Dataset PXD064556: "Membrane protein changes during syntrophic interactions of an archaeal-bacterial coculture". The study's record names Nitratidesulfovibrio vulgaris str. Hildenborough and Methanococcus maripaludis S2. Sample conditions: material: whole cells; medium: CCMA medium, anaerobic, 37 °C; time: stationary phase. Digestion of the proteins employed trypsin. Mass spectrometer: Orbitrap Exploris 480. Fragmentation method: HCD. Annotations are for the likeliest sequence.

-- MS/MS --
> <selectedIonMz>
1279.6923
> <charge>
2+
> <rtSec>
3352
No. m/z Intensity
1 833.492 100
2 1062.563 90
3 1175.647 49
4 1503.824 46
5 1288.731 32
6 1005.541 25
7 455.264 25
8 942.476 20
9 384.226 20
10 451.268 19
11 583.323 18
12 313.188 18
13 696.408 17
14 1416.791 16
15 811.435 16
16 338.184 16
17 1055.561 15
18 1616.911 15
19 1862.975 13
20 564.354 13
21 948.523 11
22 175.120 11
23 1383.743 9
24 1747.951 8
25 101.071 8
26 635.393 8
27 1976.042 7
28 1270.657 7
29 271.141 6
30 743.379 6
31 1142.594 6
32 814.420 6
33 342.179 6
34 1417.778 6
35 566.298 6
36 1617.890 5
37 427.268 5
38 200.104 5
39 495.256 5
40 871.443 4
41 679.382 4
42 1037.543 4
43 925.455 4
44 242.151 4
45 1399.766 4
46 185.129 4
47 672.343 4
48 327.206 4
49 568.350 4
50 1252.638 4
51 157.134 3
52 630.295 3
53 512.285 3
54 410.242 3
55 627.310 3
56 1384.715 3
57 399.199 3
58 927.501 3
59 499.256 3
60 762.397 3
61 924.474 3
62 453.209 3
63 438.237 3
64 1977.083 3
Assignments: y7 = 833.492; y10 = 1062.563; y11 = 1175.647; y14 = 1503.824; y12 = 1288.731; y9 = 1005.541; b5 = 455.264; b9 = 942.476; b4 = 384.226; y3 = 451.268; b6 = 583.323; b3 = 313.188; b7 = 696.408; y13 = 1416.791; b8 = 811.435; y2 = 338.184; b10 = 1055.561; y15 = 1616.911; y17 = 1862.975; y4 = 564.354; y8 = 948.523; y1 = 175.120; b13 = 1383.743; y16 = 1747.951; immonium Q = 101.071; y5 = 635.393; b12 = 1270.657; internal-QAA = 271.141; b11 = 1142.594; b6-NH3 = 566.298; a5 = 427.268; internal-QA = 200.104; b7-NH3 = 679.382; b10-H2O = 1037.543; b9-NH3 = 925.455; internal-LQ = 242.151; y13-NH3 = 1399.766; b2 = 185.129; b12-H2O = 1252.638; a2 = 157.134; internal-QAAQ = 399.199; b5-NH3 = 438.237
Assignment: ALQAAQLDMLSQLLGGDPTALLYR
Certainty: 99%
Alternative assignments: -
PTMs: none
Molecular formula: C113H188N30O35S
Precursor mass error: +4.9 ppm
Bond coverage: 21 of 23
From protein: Peptidase, M16 family (DVU_1430, Q72C54)
Protein positions: 278-301
Precursor neutral mass: 2557.370 Da